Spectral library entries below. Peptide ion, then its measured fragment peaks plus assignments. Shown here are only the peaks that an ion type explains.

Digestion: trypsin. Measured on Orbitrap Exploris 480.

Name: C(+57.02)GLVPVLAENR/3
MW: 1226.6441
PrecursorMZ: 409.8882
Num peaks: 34
102.055 4 imm E
112.086 4 imm R-NH3
133.043 4 a1+
157.133 8 int LA-CO
158.092 5 y1-NH3+
169.133 9 int VP-CO
173.091 5 int AE-CO
175.118 22 y1+
185.128 7 int LA
197.128 7 int VP
201.087 6 int AE
213.161 2 int LV
218.058 16 b2+
245.124 4 y4++
270.180 2 int GLV
272.134 15 y2-NH3+
289.161 41 y2+
296.196 2 int VPV
303.148 12 a3+
331.142 100 b3+
400.196 10 y3-H2O+
401.175 5 y3-NH3+
402.217 21 a4+
418.203 32 y3+
430.210 69 b4+
472.214 6 y4-NH3+
489.240 99 y4+
499.268 12 a5+
527.263 31 b5+
585.298 4 y5-NH3+
598.339 4 a6+
602.323 88 y5+
626.331 15 b6+
701.392 8 y6+
Confidence: 99%